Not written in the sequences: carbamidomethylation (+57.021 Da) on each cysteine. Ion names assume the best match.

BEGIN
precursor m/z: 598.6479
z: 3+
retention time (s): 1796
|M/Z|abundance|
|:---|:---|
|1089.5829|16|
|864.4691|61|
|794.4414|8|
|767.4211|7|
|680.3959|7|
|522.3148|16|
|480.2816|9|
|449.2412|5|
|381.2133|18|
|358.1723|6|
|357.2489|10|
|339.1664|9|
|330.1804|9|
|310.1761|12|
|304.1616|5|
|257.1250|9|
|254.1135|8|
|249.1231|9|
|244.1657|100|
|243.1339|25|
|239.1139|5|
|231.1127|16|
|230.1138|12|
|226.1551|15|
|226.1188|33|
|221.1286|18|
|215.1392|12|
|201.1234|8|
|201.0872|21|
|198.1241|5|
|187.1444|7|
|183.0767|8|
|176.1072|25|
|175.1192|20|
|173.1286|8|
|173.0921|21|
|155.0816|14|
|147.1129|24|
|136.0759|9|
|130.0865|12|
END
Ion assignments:
y1	175.1192
a2	221.1286
b2-H2O	231.1127
b2	249.1231
b3-H2O	330.1804
int(TQQ)	358.1723
b4	449.2412
y4	522.3148
y7	767.4211
y8	864.4691
y10	1089.5829
Peptide call: FTVTQQPQPGSTPLHR
Estimated confidence: strong
Monoisotopic mass: 1792.9220 Da; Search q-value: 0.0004; Protein: Basement membrane-specific heparan sulfate proteoglycan core protein (HSPG2, F7DMY7); Precursor neutral mass: 1792.922 Da; Residues whose order the peaks leave open: F1-T2, V3-T4, P7-Q8, G10-T12, P13-H15
Probable second peptide in the scan: EAAENSLVAYK/2 at m/z 597.80, with y1 147.1129, b2 201.0872, y2 310.1761, y3 381.2133, y4 480.2816, y6 680.3959, y7 794.4414

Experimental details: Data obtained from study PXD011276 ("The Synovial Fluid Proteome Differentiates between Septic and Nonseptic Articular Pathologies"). The sample was obtained from Equus caballus. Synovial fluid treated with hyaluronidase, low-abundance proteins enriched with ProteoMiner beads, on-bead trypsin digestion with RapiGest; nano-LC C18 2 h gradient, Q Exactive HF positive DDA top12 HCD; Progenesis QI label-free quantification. Conditions of this sample: material: synovial fluid; health: osteoarthritis; extract: ProteoMiner low-abundance protein enrichment, on-bead tryptic digest. Proteolysis was carried out with trypsin.